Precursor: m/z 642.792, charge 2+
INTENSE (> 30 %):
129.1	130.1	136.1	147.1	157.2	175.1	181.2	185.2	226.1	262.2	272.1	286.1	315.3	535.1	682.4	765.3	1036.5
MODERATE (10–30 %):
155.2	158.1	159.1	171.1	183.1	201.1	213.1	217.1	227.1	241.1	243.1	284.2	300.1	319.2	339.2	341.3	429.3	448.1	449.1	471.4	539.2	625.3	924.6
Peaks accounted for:
157.2: a2+
129.1: y1-H2O+
185.2: b2+
147.1: y1+
272.1: a3+
682.4: y6+
535.1: y5+
262.2: y2+
319.2: y3+
339.2: b4-H2O+
300.1: b3+
448.1: y4+
Proposed sequence: AIDGVM(+15.99)FSEGDK, 99%
Mods: oxidation on M6
Molecular formula: C54H85N13O21S
Theoretical neutral mass: 1283.5704 Da
Backbone bonds with an ion: 8 of 11
Protein: Neural cell adhesion molecule 2 (Ncam2, O35136)
Species: Mus musculus
Neutral mass: 1283.569 Da

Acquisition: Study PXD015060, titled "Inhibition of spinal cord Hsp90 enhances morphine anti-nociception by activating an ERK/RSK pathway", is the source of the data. Organism: Mus musculus. Sample conditions: material: spinal cord lysate; extract: SDS-PAGE gel slice, in-gel trypsin digest. Measured on Orbitrap Fusion Lumos. The fragment scans are low resolution (about ±0.5 m/z).